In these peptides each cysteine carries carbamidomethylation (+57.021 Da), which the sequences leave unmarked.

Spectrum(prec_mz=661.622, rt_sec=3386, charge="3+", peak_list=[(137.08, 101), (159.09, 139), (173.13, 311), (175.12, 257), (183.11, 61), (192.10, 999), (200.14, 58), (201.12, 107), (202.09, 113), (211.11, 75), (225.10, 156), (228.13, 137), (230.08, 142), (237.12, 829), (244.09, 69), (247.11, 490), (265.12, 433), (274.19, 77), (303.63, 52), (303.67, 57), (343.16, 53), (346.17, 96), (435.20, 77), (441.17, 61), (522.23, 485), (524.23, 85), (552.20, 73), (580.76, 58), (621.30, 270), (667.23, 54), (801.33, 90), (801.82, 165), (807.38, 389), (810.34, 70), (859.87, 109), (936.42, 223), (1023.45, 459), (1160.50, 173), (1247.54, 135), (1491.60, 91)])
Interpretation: no reliable match

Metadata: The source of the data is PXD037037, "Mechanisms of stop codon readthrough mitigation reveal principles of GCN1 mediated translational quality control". The study covers Caenorhabditis elegans and Homo sapiens. The proteins underwent trypsin digestion. Setup: Q Exactive HF, HCD.